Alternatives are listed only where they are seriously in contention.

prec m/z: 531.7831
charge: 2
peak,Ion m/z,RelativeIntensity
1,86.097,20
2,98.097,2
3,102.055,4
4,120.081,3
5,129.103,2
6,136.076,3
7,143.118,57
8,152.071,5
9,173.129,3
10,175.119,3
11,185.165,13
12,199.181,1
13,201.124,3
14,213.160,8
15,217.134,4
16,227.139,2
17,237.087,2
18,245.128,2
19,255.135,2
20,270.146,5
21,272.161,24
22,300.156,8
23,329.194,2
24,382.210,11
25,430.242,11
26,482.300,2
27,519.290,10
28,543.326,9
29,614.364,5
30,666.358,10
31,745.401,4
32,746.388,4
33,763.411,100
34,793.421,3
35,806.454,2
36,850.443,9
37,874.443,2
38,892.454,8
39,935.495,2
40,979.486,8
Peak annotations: no assignments
Assignment: no confident match
Neutral mass: 1061.552 Da

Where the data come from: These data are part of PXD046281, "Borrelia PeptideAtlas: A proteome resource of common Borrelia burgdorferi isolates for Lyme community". organism=Borreliella burgdorferi. Sample conditions: run type: fraction series; strain: B31-5A4; extract: total proteome, high pH reversed-phase fractionation; fraction: fraction 2.